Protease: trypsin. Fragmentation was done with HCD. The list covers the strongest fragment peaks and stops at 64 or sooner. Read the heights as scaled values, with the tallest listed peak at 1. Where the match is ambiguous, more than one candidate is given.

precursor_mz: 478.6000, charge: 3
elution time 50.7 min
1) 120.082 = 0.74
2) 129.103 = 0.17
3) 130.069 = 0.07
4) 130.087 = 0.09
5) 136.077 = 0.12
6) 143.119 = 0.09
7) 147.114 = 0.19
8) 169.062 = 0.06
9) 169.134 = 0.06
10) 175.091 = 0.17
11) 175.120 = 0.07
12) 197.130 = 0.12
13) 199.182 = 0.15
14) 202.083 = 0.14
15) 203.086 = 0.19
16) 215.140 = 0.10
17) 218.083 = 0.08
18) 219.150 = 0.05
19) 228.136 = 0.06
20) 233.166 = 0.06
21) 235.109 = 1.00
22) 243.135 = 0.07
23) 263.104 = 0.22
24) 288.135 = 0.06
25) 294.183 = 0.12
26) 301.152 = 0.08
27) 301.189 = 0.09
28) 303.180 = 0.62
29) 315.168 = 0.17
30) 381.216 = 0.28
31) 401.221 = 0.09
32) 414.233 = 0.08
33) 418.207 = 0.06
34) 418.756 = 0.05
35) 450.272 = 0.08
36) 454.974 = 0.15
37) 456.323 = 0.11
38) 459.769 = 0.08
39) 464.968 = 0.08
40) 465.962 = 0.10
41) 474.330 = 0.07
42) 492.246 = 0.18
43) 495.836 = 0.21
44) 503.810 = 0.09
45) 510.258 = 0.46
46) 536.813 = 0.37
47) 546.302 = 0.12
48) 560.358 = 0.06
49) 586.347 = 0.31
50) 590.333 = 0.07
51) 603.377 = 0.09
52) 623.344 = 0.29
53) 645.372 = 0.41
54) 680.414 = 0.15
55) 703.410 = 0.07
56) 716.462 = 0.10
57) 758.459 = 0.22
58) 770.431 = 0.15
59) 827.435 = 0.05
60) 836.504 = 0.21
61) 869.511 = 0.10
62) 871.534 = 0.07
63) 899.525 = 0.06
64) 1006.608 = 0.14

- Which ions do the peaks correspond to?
  120.082 [imm F], 175.120 [y(1)], 202.083 [internal SN], 228.136 [internal NL], 235.109 [a(2)], 263.104 [b(2)], 301.152 [internal VSN], 303.180 [y(2)], 315.168 [internal SNL], 418.207 [y(3)], 536.813 [y(9)^2], 546.302 [y(4)], 586.347 [y(10)^2], 645.372 [y(5)], 758.459 [y(6)], 871.534 [y(7)]

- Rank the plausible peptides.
  DFVSNLIVKDQR
Confidence: 99%
Lower-ranked matches: none found

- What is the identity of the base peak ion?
  The peak at m/z 235.109 belongs to a(2), i.e. the first 2 residues (DF), charge 1+, minus CO.

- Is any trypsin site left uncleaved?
  n = 1; after K9.